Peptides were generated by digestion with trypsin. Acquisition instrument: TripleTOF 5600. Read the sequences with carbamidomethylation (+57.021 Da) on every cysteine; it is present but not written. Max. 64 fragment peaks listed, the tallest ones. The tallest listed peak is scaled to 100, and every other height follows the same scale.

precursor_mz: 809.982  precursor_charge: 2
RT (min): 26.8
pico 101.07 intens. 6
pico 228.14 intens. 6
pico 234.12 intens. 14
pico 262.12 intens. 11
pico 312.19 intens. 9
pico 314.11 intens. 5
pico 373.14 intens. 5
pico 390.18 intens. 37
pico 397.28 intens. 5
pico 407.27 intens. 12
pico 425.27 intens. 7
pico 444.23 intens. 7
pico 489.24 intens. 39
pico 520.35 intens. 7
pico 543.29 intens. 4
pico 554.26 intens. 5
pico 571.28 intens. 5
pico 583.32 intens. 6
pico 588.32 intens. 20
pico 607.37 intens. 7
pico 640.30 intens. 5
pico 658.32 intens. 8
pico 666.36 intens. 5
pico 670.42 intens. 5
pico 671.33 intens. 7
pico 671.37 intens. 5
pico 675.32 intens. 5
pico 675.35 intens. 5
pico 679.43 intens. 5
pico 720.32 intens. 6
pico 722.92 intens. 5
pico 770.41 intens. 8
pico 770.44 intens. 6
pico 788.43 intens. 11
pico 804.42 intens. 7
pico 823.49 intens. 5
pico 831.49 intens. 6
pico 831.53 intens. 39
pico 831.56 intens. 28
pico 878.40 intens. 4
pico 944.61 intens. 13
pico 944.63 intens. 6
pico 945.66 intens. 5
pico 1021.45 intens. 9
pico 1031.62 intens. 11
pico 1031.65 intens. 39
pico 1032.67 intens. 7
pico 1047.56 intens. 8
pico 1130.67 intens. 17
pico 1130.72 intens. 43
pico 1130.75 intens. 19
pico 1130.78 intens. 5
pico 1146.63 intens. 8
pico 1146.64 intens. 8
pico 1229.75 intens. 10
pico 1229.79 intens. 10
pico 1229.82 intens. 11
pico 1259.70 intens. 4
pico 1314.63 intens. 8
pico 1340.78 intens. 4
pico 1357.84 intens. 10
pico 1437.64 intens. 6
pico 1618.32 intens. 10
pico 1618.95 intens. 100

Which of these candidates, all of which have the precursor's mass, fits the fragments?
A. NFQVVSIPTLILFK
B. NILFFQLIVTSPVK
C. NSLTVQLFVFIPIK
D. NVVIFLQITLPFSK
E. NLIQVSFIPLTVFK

Candidate A. b and y ions with a match: 15 for A, 0 for B, 0 for C, 0 for D and 1 for E.

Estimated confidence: firm, 99%
Peak identities:
407.27,y(3)
520.35,y(4)
831.53,y(7)
944.61,y(8)
1031.65,y(9)
1130.72,y(10)
1229.79,y(11)
1357.84,y(12)
679.43,y(12)++
262.12,b(2)
390.18,b(3)
489.24,b(4)
588.32,b(5)
675.35,b(6)
788.43,b(7)
670.42,y(12)-H2O++
373.14,b(3)-NH3
571.28,b(5)-NH3
658.32,b(6)-NH3
770.41,b(7)-H2O
234.12,a(2)
1618.95,p
312.19,int IPT